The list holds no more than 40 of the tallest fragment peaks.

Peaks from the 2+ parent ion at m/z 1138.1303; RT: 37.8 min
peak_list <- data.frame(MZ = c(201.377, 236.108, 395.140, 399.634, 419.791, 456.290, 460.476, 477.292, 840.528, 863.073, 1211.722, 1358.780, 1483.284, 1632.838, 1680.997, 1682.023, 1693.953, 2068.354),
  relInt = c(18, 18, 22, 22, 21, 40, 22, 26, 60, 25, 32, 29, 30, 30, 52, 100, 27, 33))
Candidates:
  SIYAC(cam)PILFLQEGILTPIAR 60%
Peaks accounted for: 395.140 (int(YAC(cam))); 456.290 (y4); 840.528 (y8); 1680.997 (y15)

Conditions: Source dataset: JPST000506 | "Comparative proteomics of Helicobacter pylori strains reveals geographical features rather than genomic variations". The sample: organism: Helicobacter pylori. The proteins underwent trypsin digestion.